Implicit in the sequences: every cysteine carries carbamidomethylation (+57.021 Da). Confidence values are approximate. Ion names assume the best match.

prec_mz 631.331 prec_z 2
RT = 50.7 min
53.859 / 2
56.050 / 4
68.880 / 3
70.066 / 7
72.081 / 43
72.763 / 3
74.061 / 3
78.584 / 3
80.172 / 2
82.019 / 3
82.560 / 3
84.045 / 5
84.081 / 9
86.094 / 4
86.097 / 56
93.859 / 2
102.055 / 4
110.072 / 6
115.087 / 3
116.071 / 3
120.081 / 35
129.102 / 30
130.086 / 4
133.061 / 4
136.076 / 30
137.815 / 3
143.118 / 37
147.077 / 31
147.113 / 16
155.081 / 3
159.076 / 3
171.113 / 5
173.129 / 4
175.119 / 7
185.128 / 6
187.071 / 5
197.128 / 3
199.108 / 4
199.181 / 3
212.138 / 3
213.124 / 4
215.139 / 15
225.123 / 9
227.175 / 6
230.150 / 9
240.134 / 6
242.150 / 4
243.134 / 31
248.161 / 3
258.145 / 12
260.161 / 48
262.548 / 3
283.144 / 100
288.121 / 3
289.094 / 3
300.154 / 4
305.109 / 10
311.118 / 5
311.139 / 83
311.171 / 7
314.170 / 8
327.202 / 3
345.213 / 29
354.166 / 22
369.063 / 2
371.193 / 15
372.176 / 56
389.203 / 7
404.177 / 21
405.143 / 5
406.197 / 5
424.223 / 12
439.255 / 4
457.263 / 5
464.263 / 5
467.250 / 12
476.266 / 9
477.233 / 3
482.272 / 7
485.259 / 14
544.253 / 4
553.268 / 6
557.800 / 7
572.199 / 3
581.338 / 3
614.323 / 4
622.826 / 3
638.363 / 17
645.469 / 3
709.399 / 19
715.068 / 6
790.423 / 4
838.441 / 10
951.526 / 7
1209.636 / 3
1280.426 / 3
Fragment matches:
y1 147.113
y2 248.161
y3 345.213
y4 482.272
y5 581.338
y6 638.363
y7 709.399
y8 838.441
y9 951.526
y9 2+ 476.266
y10 2+ 557.800
b2 311.139
b3 424.223
b4 553.268
y1-H2O 129.102
y1-NH3 130.086
y2-H2O 230.150
y3-H2O 327.202
y4-H2O 464.263
y6-NH3 2+ 311.171
a2 283.144
internal PT-CO 171.113
internal PT 199.108
internal LE-CO 215.139
internal LE-H2O 225.123
internal LE 243.134
internal LEA 314.170
internal LEAG 371.193
internal YLE 406.197
internal YLEA 477.233
immonium P 70.066
immonium V 72.081
immonium T 74.061
immonium E-H2O 84.045
immonium K-NH3 84.081
immonium L/I 86.097
immonium E 102.055
immonium H 110.072
immonium F 120.081
immonium Y 136.076
Candidates, best first:
1) FYLEAGVHPTK (prob. 99%)
PTMs: none
Observed mass: 1260.647 Da

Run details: Species of origin: Cryptococcus neoformans VNI. Proteolysis: trypsin. The measurements were made on Q Exactive HF.